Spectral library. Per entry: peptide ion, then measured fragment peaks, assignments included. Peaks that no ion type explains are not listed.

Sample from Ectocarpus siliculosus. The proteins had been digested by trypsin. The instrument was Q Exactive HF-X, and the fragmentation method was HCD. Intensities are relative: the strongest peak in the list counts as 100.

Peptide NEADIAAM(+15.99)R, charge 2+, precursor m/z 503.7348
(84.045 : 20) E-18 immonium,(86.097 : 100) L/I immonium,(87.056 : 28) a1,(88.040 : 42) D immonium,(102.056 : 36) E immonium,
(175.120 : 52) y1,(216.098 : 100) a2,(226.082 : 45) b2-18,(227.064 : 12) b2-17,(244.093 : 96) b2,
(298.104 : 19) b3-17,(315.129 : 27) b3,(329.191 : 13) y3-64,(393.191 : 27) y3,(400.230 : 35) y4-64,
(430.155 : 16) b4,(464.230 : 65) y4,(513.316 : 31) y5-64,(577.314 : 27) y5,(628.342 : 43) y6-64,
(692.341 : 31) y6,(699.378 : 73) y7-64,(763.376 : 50) y7
P(correct): 0.99

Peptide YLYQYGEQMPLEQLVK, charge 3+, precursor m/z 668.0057
(147.113 : 21) y1,(249.159 : 23) a2,(277.154 : 16) b2,(340.188 : 9) int. PLE,(413.755 : 32) y7(2+),
(468.246 : 17) int. PLEQ,(478.192 : 9) int. QYGE,(487.322 : 8) y4,(568.273 : 11) b4,(581.332 : 16) int. PLEQL,
(616.372 : 12) y5,(729.452 : 12) y6,(731.339 : 8) b5,(826.503 : 100) y7,(917.407 : 8) b7,
(957.536 : 8) y8
P(correct): 0.99

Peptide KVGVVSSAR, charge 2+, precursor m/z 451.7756
(72.082 : 74) V immonium,(84.082 : 100) K-17 immonium,(101.108 : 18) a1,(112.087 : 7) R-17 immonium,(158.093 : 18) y1-17,
(175.121 : 50) y1,(228.171 : 10) b2,(420.220 : 10) y4,(442.767 : 34) p-18(2+),(443.262 : 41) p-17(2+),
(519.289 : 25) y5,(675.380 : 87) y7,(774.451 : 26) y8
P(correct): 0.99